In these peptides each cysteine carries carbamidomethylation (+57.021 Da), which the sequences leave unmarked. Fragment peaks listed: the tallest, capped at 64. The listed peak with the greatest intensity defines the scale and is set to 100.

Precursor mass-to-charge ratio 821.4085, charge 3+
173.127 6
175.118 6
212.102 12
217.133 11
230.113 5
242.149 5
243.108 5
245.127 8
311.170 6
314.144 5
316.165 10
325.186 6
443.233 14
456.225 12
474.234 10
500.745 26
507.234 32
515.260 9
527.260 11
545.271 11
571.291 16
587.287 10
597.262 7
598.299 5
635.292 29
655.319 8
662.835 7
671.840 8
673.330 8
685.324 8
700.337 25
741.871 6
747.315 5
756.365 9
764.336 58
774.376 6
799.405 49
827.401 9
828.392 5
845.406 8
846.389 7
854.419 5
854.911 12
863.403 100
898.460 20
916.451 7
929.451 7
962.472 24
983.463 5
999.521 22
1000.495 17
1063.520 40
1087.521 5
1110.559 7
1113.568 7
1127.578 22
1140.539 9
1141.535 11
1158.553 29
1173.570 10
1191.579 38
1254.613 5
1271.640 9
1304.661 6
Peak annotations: 863.40 [y7] | 764.34 [y6] | 799.41 [y7-64] | 1063.52 [y9] | 1191.58 [y10] | 507.23 [y4] | 635.29 [y5] | 1158.55 [b13] | 700.34 [y6-64] | 962.47 [y8] | 999.52 [y9-64] | 1127.58 [y10-64] | 571.29 [y5-64] | 443.23 [y4-64] | 212.10 [int. QT-18] | 456.23 [b5-18] | 545.27 [b6] | 1141.54 [b13-17] | 527.26 [b6-18] | 217.13 [int. PF-28] | 587.29 [y10-18^2] | 474.23 [b5] | 316.17 [int. PFA] | 1173.57 [y10-18] | 515.26 [int. PFAAQ] | 1140.54 [b13-18] | 827.40 [b9-18] | 756.37 [b8-18] | 1271.64 [b14] | 673.33 [b7] | 655.32 [b7-18] | 245.13 [int. PF] | 845.41 [b9] | 916.45 [b10] | 175.12 [y1] | 774.38 [b8] | 1304.66 [y11] | 1087.52 [b12] | 242.15 [int. IQ] | 243.11 [int. AGN] | 314.14 [int. AAGN] | 747.32 [y6-17] | 1254.61 [b14-17] | 828.39 [b9-17] | 230.11 [int. QT]
What it could be: {"GTPFAAQTAAGNAIQTVVEQGM[Oxidation]QR": "99%"}
Formula: C103H168N32O36S
Bond coverage: 16 of 23
From protein: Small ribosomal subunit protein uS11c (rps11, P06587)
Observed mass: 2461.204 Da

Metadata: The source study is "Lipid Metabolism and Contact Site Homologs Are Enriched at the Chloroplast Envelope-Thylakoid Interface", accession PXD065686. The specimen is from Lathyrus oleraceus. Cleavage enzyme: trypsin. MS instrument: Orbitrap Eclipse.